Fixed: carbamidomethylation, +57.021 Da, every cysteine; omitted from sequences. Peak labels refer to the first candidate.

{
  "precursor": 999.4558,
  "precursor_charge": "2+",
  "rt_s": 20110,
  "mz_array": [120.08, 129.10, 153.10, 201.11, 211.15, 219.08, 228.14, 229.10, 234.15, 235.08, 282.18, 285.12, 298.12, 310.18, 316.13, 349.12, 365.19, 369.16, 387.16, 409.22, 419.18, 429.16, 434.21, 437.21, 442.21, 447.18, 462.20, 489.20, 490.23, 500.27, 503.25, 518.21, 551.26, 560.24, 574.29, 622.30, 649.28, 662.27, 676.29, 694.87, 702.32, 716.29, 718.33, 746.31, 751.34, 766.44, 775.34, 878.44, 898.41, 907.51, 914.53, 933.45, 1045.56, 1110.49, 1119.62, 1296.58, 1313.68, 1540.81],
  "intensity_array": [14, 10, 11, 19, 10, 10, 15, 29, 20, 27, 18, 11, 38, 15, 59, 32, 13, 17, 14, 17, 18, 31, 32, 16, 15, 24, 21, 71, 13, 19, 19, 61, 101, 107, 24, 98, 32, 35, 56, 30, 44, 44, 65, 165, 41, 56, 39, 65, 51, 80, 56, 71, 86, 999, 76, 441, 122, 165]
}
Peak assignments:
120.08 → immonium F
129.10 → y(1)-18
201.11 → int PM-28
211.15 → int LP
219.08 → int MS
229.10 → int PM
234.15 → y(2)
282.18 → b(3)
298.12 → int PMS-18
316.13 → int PMS
365.19 → y(3)
369.16 → int EAW-18
387.16 → int EAW
447.18 → int PMSM
489.20 → int PDFE
518.21 → int PMSMA
551.26 → y(4)
560.24 → int PDFEA
622.30 → y(5)
746.31 → int PDFEAW
751.34 → y(6)
898.41 → y(7)
1110.49 → y(9)
1296.58 → y(10)
Best match: ALPMSMAWPDFEAWMSK (secure, 99%)
Chemical formula: C92H132N20O24S3 | Bonds covered: 9 of 16 | Species: Toxoplasma gondii | Order taken from the database: A1-P3, M4-A7, P9-D10, S16-K17

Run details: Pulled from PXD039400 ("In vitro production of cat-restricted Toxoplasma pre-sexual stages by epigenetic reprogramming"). The study covers Homo sapiens and Toxoplasma gondii RH. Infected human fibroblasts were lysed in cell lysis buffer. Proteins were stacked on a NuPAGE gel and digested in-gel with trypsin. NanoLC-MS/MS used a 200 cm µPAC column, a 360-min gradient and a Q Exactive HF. Sample details: strain: RH AP2XII-1 mAID / AP2XI-2 mAID; material: infected human foreskin fibroblast cells; genotype: AP2XII-1 and AP2XI-2 conditional double knockdown (auxin-inducible degron); treatment: indole-3-acetic acid (AP2 depletion); time: 48 h; medium: DMEM with 10% fetal bovine serum. Protein digestion was performed with trypsin. What were the spectra measured on? Q Exactive HF.